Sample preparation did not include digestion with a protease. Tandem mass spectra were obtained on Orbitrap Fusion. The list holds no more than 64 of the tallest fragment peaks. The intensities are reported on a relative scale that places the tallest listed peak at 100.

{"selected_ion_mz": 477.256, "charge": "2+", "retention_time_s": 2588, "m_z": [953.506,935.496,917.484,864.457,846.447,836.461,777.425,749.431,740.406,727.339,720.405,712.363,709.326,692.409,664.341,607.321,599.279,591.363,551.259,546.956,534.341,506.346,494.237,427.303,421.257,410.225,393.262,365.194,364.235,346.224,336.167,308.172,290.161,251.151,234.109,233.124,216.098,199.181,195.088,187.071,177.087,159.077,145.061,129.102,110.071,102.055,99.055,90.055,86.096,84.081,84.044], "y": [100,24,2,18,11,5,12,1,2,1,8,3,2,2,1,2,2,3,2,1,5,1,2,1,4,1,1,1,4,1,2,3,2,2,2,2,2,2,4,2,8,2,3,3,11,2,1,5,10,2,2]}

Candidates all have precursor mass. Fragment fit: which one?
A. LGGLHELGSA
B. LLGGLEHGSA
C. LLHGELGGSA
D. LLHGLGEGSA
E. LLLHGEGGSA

Answer: D

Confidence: very high
Peak assignments: immonium E-H2O 84.044 | immonium L/I 86.096 | y1 90.055 | immonium E 102.055 | immonium H 110.071 | y2-H2O 159.077 | y2 177.087 | a2 199.181 | y3-H2O 216.098 | y3 234.109 | int. LHG 308.172 | b3-H2O 346.224 | b3 364.235 | int. HGLG 365.194 | a4 393.262 | b4 421.257 | a5 506.346 | b5 534.341 | b6 591.363 | a7 692.409 | y8-H2O 709.326 | b7 720.405 | y8 727.339 | a8 749.431 | b8 777.425 | a9 836.461 | b9-H2O 846.447 | b9 864.457 | p 953.506